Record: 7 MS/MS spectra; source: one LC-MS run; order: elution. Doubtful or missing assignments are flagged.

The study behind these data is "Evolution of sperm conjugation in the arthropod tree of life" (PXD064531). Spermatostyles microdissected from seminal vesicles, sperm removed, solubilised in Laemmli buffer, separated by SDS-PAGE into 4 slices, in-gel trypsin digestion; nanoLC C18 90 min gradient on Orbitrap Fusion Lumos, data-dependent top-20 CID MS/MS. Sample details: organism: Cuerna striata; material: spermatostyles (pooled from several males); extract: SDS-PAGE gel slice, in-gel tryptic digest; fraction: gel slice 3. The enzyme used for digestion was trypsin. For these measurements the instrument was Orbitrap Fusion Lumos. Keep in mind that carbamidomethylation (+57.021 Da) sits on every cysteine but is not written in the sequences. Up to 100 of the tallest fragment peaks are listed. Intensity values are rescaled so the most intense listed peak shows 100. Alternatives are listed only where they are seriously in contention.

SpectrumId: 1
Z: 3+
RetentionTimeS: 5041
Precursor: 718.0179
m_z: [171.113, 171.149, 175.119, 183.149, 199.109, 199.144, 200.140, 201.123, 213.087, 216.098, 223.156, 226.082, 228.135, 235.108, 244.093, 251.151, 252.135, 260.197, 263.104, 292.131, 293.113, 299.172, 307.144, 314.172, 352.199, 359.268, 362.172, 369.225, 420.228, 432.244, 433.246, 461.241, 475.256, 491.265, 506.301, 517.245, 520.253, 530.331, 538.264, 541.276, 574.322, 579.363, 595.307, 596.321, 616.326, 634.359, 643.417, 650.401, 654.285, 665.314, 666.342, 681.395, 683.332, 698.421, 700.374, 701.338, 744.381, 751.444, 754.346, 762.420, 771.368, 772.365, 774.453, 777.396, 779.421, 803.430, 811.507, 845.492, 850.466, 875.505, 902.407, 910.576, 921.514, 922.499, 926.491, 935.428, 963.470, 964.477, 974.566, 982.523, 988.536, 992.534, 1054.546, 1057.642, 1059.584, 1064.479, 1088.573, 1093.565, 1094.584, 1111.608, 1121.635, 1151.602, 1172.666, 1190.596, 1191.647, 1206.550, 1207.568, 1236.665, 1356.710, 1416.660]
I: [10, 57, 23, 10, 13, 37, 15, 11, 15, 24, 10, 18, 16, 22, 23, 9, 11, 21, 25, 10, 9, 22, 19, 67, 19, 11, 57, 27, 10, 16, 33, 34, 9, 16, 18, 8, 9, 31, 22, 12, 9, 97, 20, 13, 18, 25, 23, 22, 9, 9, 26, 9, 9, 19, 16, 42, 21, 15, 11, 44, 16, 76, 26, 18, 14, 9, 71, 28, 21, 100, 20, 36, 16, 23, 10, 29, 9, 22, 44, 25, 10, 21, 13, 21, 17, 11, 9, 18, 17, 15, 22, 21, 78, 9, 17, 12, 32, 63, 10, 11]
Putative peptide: HIDTAYAYENEAMIGNVLK
Conf.: secure, 99%
Modifications: none
Calculated monoisotopic mass: 2151.0307 Da
Mass error: +0.6 ppm
Explained intensity: 16%
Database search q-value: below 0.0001
Protein match: NADP-dependent oxidoreductase domain-containing protein (g.18698, A0A1B6H3R3)
Position in protein: 47-65
Order not shown by the fragments: H1-I2, D3-A5, N10-E11, G15-N16, L18-K19
Peak annotations:
| m/z | ion |
|---|---|
| 260.197 | y2 |
| 359.268 | y3 |
| 530.331 | y5 |
| 643.417 | y6 |
| 774.453 | y7 |
| 845.492 | y8 |
| 1088.573 | y10 |
| 251.151 | b2 |
| 538.264 | b5 |
| 701.338 | b6 |
| 772.365 | b7 |
| 935.428 | b8 |
| 1064.479 | b9 |
| 654.285 | b11^2 |
| 520.253 | b5-H2O |
| 754.346 | b7-H2O |
| 223.156 | a2 |
Further peaks fit a co-eluting peptide: VVDFVLQQM[Oxidation]VLK (2+, m/z 717.91): b2 199.144, b3 314.172, b4 461.241, y4 506.301, y5 634.359, y6 762.420, y7 875.505, y9 1121.635, y10 1236.665

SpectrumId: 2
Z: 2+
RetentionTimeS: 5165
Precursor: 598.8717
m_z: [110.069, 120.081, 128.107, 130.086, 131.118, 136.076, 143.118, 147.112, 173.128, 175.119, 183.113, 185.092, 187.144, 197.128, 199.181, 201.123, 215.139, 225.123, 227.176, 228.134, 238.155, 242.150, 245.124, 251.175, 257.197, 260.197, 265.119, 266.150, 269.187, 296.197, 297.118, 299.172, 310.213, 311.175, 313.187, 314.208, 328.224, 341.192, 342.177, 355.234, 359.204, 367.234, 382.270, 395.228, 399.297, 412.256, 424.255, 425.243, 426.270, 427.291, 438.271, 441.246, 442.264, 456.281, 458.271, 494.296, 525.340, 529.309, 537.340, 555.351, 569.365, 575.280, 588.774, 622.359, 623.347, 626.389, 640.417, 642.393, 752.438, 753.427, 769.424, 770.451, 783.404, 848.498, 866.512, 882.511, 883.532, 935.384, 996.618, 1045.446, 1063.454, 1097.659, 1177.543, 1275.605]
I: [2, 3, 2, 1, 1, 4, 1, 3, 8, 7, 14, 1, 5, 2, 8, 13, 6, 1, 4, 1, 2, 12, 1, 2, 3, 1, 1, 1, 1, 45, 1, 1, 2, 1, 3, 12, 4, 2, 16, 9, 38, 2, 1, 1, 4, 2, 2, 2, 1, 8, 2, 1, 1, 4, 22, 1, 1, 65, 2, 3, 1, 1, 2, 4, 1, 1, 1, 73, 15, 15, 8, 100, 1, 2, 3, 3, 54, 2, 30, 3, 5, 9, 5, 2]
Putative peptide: VTLLQIAVPSR
Conf.: secure, 99%
Modifications: none
Calculated monoisotopic mass: 1195.7289 Da
Mass error: -0.0 ppm
Explained intensity: 87%
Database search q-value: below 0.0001
Order not shown by the fragments: P9-S10
Peak annotations:
| m/z | ion |
|---|---|
| 175.119 | y1 |
| 359.204 | y3 |
| 458.271 | y4 |
| 529.309 | y5 |
| 642.393 | y6 |
| 770.451 | y7 |
| 883.532 | y8 |
| 996.618 | y9 |
| 1097.659 | y10 |
| 201.123 | b2 |
| 314.208 | b3 |
| 427.291 | b4 |
| 555.351 | b5 |
| 245.124 | y2-NH3 |
| 341.192 | y3-H2O |
| 342.177 | y3-NH3 |
| 441.246 | y4-NH3 |
| 313.187 | y6-NH3^2 |
| 752.438 | y7-H2O |
| 753.427 | y7-NH3 |
| 866.512 | y8-NH3 |
| 183.113 | b2-H2O |
| 296.197 | b3-H2O |
| 537.340 | b5-H2O |
| 173.128 | a2 |
| 399.297 | a4 |
| 185.092 | PS internal |
| 187.144 | TL-CO internal |
| 197.128 | VP internal |
| 199.181 | LL-CO internal |
| 215.139 | TL internal |
| 227.176 | LL internal |
| 242.150 | LQ internal |
| 310.213 | TLL-H2O internal |
| 328.224 | TLL internal |
| 355.234 | LLQ internal |
| 412.256 | QIAV internal |
| 426.270 | LQIA internal |
| 456.281 | TLLQ internal |

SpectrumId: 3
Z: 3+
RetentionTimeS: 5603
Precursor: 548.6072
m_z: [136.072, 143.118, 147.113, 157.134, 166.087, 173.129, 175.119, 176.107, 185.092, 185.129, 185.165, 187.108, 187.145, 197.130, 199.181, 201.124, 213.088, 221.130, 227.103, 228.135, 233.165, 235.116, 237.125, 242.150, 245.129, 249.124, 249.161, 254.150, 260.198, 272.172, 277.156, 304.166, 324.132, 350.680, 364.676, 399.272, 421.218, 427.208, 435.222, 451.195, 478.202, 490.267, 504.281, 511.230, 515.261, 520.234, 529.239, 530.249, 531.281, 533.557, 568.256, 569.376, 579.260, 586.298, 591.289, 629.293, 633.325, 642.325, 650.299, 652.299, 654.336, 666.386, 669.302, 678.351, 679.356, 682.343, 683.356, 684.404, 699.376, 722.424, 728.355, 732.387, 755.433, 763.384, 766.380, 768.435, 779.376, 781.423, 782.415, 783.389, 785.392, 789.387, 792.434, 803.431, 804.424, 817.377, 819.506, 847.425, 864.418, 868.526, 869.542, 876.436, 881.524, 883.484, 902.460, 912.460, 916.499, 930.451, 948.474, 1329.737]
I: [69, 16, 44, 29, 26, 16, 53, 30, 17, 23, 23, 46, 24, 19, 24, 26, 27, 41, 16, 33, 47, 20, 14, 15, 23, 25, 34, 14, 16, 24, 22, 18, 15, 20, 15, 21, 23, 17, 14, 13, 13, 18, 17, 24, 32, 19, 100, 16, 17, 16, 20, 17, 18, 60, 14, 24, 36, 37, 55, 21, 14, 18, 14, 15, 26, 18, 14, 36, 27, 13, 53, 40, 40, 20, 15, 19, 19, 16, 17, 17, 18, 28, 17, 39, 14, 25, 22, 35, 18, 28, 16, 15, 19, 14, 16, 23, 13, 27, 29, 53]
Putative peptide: FIGLSDFTIAQM[Oxidation]ER
Conf.: probable, 90%
Modifications: oxidation on M12
Calculated monoisotopic mass: 1642.8025 Da
Mass error: -1.7 ppm
Explained intensity: 16%
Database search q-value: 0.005
Order not shown by the fragments: F1-D6
Peak annotations:
| m/z | ion |
|---|---|
| 175.119 | y1 |
| 304.166 | y2 |
| 451.195 | y3 |
| 579.260 | y4 |
| 650.299 | y5 |
| 763.384 | y6 |
| 864.418 | y7 |
| 633.325 | b6 |
| 515.261 | y4-CH4SO |
| 586.298 | y5-CH4SO |
| 699.376 | y6-CH4SO |
| 233.165 | a2 |

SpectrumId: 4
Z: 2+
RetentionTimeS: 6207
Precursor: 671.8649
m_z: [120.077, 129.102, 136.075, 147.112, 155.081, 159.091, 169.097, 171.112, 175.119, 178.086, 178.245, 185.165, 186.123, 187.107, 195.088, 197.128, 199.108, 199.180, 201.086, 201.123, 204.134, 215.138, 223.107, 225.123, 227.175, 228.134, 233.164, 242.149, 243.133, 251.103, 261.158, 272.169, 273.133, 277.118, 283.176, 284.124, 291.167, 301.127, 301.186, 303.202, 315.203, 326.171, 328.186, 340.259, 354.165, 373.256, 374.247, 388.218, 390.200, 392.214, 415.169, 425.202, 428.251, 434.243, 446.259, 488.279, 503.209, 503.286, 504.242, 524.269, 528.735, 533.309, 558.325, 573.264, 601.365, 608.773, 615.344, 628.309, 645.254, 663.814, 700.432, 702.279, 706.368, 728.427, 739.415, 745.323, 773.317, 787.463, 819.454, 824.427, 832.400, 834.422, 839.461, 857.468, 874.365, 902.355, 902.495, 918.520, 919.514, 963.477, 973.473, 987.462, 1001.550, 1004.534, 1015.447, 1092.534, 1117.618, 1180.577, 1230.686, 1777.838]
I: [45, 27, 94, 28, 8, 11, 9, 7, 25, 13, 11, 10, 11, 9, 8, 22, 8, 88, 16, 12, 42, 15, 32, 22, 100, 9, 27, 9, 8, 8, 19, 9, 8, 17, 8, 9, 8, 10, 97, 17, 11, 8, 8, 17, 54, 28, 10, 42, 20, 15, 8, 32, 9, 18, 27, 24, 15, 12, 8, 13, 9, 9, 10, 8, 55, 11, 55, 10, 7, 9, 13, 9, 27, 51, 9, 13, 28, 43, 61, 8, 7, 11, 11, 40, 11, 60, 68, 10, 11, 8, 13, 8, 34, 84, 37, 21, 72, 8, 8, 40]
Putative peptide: [Gln->pyro-Glu]-QLEAVLTNVTGSK
Conf.: favoured, 80%
Runners-up: [Gln->pyro-Glu]-QLEAVLTNVTSGK, outside chance, 10%
The peaks leave doubt about the order of one residue pair.
Peak annotations, assuming the first:
| m/z | ion |
|---|---|
| 147.112 | y1 |
| 291.167 | y3 |
| 392.214 | y4 |
| 706.368 | y7 |
| 819.454 | y8 |
| 918.520 | y9 |
| 225.123 | b2 |
| 354.165 | b3 |
| 425.202 | b4 |
| 524.269 | b5 |
| 129.102 | y1-H2O |
| 197.128 | a2 |
| 326.171 | a3 |
Further peaks fit a co-eluting peptide: YSGGGSDSVVMVGK (2+, m/z 671.82): y2 204.134, b2 251.103, y3 303.202, y4 434.243, y5 533.309, y12 1092.534

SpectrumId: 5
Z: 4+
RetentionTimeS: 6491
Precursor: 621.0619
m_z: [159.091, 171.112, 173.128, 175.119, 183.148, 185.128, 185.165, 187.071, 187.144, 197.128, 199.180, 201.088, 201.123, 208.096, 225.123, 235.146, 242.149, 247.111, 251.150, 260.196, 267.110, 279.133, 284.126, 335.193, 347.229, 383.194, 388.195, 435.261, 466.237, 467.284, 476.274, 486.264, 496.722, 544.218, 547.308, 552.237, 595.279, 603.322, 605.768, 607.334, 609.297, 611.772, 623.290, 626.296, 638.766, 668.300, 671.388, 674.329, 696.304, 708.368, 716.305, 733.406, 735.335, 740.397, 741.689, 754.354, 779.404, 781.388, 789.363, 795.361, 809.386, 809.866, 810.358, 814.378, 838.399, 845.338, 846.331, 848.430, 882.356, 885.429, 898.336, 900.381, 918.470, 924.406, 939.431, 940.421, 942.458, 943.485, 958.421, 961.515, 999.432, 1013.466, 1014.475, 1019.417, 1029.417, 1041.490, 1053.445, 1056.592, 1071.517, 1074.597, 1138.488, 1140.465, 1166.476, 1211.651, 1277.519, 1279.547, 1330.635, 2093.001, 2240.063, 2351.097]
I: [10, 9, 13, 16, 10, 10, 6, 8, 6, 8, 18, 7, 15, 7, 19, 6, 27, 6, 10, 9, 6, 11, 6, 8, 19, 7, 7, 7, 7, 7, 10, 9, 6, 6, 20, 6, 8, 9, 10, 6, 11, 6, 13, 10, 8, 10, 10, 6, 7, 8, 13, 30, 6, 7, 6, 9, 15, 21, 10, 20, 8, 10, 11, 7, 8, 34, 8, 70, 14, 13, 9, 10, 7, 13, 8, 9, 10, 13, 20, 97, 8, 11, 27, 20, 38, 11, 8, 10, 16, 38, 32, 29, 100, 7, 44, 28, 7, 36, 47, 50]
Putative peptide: LQFGSDHENIEHILDSVAESLK
Conf.: secure, 99%
Modifications: none
Calculated monoisotopic mass: 2480.2183 Da
Mass error: +0.1 ppm
Explained intensity: 31%
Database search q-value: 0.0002
Protein match: glutamate dehydrogenase [NAD(P)(+)] (g.3132, A0A1B6F5T7)
Position in protein: 440-461
Order not shown by the fragments: L1-Q2, G4-E11, S16-V17, L21-K22
Peak annotations:
| m/z | ion |
|---|---|
| 260.196 | y2 |
| 347.229 | y3 |
| 476.274 | y4 |
| 547.308 | y5 |
| 733.406 | y7 |
| 848.430 | y8 |
| 961.515 | y9 |
| 1074.597 | y10 |
| 1211.651 | y11 |
| 2093.001 | y19 |
| 2240.063 | y20 |
| 242.149 | b2 |
| 1056.592 | y10-H2O |
| 2351.097 | y21-NH3 |
| 225.123 | b2-NH3 |

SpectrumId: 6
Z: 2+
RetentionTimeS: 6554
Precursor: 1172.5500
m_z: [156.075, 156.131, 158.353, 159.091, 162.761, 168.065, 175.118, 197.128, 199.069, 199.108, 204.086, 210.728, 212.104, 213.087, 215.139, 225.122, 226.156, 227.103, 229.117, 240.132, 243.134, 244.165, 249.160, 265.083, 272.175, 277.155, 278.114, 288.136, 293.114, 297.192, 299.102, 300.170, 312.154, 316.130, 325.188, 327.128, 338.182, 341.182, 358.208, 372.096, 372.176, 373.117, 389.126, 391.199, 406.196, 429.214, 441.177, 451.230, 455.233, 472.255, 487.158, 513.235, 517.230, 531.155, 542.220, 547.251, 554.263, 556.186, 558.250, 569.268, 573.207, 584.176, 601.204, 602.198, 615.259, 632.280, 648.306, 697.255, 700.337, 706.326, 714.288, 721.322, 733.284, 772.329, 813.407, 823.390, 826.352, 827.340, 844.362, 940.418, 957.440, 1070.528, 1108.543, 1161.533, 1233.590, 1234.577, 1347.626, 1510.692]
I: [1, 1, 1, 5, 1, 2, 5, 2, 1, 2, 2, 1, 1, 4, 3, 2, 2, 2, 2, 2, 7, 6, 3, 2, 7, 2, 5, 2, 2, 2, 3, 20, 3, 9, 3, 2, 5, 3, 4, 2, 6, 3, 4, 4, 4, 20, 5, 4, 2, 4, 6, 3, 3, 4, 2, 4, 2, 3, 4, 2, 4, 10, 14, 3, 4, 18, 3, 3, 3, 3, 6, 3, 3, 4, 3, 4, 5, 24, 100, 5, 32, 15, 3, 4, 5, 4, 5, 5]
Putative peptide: IWELEYYNYLLPDCNNPK
Conf.: secure, 99%
Modifications: only the fixed ones
Calculated monoisotopic mass: 2343.0882 Da
Mass error: -1.2 ppm
Explained intensity: 74%
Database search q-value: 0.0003
Protein match: Uncharacterized protein (g.14322, A0A1B6EY59)
Position in protein: 83-100
Order not shown by the fragments: I1-W2, L4-Y6, P12-D13, P17-K18
Peak annotations:
| m/z | ion |
|---|---|
| 244.165 | y2 |
| 358.208 | y3 |
| 472.255 | y4 |
| 632.280 | y5 |
| 844.362 | y7 |
| 957.440 | y8 |
| 1070.528 | y9 |
| 1233.590 | y10 |
| 1347.626 | y11 |
| 1510.692 | y12 |
| 300.170 | b2 |
| 429.214 | b3 |
| 226.156 | y2-H2O |
| 341.182 | y3-NH3 |
| 615.259 | y5-NH3 |
| 826.352 | y7-H2O |
| 827.340 | y7-NH3 |
| 940.418 | y8-NH3 |
| 272.175 | a2 |
| 212.104 | NP internal |
| 213.087 | PD internal |
| 215.139 | EL-CO internal |
| 225.122 | EL-H2O internal |
| 243.134 | EL internal |
| 249.160 | YL-CO internal |
| 277.155 | YL internal |
| 278.114 | YN internal |
| 288.136 | WE-CO internal |
| 293.114 | EY internal |
| 316.130 | WE internal |
| 372.176 | ELE internal |
| 373.117 | PDC internal |
| 389.126 | CNN internal |
| 391.199 | NYL internal |
| 406.196 | LEY internal |
| 441.177 | YYN internal |
| 487.158 | PDCN internal |
| 554.263 | YNYL internal |
| 558.250 | WELE internal |
| 601.204 | PDCNN internal |
| 159.091 | immonium W |

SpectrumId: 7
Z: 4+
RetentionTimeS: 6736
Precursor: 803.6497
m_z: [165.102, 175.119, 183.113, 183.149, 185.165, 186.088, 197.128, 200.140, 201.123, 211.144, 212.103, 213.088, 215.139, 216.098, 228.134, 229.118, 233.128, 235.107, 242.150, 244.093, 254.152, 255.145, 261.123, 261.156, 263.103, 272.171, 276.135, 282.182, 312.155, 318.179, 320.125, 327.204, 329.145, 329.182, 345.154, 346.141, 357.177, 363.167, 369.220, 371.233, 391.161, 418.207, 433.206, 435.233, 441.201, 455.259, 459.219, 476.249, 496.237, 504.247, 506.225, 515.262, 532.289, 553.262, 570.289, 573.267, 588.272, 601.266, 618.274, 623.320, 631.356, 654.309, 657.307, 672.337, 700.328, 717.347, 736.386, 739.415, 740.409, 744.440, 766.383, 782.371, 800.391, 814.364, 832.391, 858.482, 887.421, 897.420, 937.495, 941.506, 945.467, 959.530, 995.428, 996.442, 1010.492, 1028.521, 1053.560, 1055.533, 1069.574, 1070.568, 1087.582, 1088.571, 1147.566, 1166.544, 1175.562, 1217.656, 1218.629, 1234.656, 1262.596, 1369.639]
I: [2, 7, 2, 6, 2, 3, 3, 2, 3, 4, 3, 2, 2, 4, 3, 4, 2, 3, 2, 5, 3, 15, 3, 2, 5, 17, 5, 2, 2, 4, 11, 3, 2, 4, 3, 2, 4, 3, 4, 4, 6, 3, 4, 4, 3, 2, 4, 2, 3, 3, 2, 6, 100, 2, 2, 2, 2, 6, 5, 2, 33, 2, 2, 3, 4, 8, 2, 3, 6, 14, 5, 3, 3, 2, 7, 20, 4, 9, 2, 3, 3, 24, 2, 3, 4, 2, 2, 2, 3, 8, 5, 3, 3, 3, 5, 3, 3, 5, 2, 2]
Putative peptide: VGLTYEHSPAEGQPIASIVDHIMGYIDGNK
Conf.: probable, 90%
Modifications: none
Calculated monoisotopic mass: 3210.5656 Da
Mass error: +1.3 ppm
Explained intensity: 10%
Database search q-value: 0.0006
Order not shown by the fragments: V1-T4, Y5-H7, P9-A10, E11-Q13, P14-V19, G24-I26, N29-K30
Peak annotations:
| m/z | ion |
|---|---|
| 261.156 | y2 |
| 318.179 | y3 |
| 433.206 | y4 |
| 766.383 | y7 |
| 897.420 | y8 |
| 1010.492 | y9 |
| 1147.566 | y10 |
| 1262.596 | y11 |
| 371.233 | b4 |
| 800.391 | b7 |
| 887.421 | b8 |
| 1055.533 | b10 |
| 1369.639 | b13 |
| 672.337 | y12-H2O^2 |
| 782.371 | b7-H2O |
| 1166.544 | b11-H2O |
Further peaks fit a co-eluting peptide: FDGALNVDLTEFQTNLVPYPR (3+, m/z 803.74): y1 175.119, b2 263.103, y2 272.171, b3 320.125, b4 391.161, b5 504.247, y4 532.289, y5 631.356, y6 744.440, b8 832.391, b9 945.467, y8 959.530, b11 1175.562